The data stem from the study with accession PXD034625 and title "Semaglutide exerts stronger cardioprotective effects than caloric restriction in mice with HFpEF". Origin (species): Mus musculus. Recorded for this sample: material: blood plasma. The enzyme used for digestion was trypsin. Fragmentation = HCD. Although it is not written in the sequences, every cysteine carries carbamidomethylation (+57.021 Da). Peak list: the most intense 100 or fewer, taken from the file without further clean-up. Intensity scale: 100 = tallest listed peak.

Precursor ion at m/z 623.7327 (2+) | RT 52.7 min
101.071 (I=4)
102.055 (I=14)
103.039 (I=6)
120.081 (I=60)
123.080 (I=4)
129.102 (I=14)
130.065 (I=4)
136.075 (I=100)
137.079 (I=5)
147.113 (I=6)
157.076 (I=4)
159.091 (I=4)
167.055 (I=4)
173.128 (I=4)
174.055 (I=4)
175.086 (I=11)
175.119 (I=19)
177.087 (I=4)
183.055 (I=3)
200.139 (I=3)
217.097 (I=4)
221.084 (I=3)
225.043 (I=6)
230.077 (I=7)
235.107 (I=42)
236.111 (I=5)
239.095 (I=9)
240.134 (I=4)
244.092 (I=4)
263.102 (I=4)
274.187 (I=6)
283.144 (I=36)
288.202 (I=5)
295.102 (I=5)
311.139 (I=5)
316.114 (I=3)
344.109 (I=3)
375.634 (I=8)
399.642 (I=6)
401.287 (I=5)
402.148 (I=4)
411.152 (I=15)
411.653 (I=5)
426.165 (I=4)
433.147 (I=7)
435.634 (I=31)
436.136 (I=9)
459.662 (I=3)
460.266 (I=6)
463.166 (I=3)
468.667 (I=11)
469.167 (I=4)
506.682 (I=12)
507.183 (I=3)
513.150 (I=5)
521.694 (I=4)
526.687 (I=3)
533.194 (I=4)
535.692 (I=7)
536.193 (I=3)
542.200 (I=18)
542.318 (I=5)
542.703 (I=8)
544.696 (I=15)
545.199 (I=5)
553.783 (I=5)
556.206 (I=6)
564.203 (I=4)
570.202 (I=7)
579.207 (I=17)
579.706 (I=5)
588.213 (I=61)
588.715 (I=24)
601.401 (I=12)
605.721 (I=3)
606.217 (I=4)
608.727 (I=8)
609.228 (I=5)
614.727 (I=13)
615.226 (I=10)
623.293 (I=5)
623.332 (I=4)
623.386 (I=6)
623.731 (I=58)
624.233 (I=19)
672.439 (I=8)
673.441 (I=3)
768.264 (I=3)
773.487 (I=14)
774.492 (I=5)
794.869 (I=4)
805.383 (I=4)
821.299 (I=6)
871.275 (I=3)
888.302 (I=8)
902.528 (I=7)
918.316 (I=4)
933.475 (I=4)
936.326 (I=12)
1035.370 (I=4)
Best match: YFDSFGDLSSA and a calcium ion in place of two protons (+37.947 Da), position not fixed by the fragments (moderate, 70%)
Precursor neutral mass: 1245.451 Da
Peak identities: 120.08 -> imm(F); 136.08 -> imm(Y); 137.08 -> imm(Y) 13C; 177.09 -> y2; 283.14 -> a2; 311.14 -> b2; 426.17 -> b3; 614.73 -> prec-H2O²⁺; 615.23 -> prec-H2O²⁺ 13C; 623.73 -> prec²⁺; 624.23 -> prec²⁺ 13C; 821.30 -> y8; 918.32 -> y9-H2O; 936.33 -> y9